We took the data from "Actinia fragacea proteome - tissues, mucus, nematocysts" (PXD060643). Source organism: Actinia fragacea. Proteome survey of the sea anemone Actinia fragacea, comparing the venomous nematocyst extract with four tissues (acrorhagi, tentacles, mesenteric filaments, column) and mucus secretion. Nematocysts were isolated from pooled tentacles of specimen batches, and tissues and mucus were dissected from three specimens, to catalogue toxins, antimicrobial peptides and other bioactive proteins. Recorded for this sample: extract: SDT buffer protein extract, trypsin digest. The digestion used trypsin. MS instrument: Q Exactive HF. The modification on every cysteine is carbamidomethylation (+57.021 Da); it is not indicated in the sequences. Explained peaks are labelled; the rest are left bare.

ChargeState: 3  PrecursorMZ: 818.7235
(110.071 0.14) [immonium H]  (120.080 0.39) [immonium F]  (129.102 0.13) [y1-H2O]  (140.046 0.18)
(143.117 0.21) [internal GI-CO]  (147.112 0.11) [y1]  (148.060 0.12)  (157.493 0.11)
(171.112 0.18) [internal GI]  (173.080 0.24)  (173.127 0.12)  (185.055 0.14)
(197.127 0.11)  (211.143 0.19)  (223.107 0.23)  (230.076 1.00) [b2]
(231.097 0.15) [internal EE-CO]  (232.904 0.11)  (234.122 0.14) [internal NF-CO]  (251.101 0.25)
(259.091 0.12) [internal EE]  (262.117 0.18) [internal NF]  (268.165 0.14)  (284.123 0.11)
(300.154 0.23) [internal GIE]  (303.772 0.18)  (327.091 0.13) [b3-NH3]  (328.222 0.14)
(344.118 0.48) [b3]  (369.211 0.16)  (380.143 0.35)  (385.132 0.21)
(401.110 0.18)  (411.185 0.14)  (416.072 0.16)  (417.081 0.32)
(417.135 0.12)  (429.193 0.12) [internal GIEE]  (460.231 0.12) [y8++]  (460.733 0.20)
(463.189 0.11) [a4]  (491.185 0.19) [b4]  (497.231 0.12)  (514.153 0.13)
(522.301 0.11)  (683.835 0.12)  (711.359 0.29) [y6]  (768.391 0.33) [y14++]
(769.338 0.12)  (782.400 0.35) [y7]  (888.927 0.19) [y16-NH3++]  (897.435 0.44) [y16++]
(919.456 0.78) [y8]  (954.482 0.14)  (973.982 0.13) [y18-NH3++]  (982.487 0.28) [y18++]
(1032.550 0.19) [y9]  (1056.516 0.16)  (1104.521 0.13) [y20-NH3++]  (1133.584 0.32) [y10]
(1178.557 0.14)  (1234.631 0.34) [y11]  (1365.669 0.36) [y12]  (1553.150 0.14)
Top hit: NDNFGIEEGLMTTIHAYTATQK, 99%
PTMs: none
Calculated monoisotopic mass: 2453.1533 Da
Error: -1.9 ppm
Share of listed intensity explained: 60%
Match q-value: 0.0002
Source protein: Glyceraldehyde-3-phosphate dehydrogenase (LOC116300146, A0A6P8I9T7)
Location: 164-185
Observed mass: 2453.149 Da
Stretches of unproven order: N1-D2, G5-I6, G9-L10, Y17-Q21